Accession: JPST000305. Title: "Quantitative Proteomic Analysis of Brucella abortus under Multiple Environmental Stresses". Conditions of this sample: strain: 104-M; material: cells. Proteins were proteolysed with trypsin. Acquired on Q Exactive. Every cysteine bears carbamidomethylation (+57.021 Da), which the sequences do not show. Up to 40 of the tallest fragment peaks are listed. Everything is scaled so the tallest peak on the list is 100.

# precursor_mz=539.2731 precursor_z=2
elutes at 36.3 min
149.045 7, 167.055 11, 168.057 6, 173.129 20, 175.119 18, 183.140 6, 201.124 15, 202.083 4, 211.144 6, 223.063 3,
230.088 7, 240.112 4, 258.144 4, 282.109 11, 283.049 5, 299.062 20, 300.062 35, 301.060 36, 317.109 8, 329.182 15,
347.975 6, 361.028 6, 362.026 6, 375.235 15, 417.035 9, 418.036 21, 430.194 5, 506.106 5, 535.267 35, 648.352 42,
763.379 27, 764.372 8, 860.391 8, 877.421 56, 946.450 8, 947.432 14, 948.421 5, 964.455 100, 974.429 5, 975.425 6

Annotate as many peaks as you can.
175.119: y1 +R, 375.235: y3 +SL, 535.267: y4 +C, 648.352: y5 +L, 763.379: y6 +D, 877.421: y7 +N, 964.455: y8 +S, 201.124: b2 +IS, 430.194: b4 +ND, 860.391: y7-NH3, 946.450: y8-H2O, 947.432: y8-NH3, 173.129: a2, 202.083: int. SN, 317.109: int. SND

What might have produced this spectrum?
ISNDLCSLR, 0.99

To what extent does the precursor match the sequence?
Taking 539.2715 as the calculated m/z, the error equals +3.0 ppm.

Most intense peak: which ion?
The ion observed at m/z 964.455 is y8. It represents the last 8 residues (SNDLCSLR), charge 1+.

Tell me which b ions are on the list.
b2 and b4.

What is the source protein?
Ribonuclease R (rnr, Q578A4), residues 366 to 374.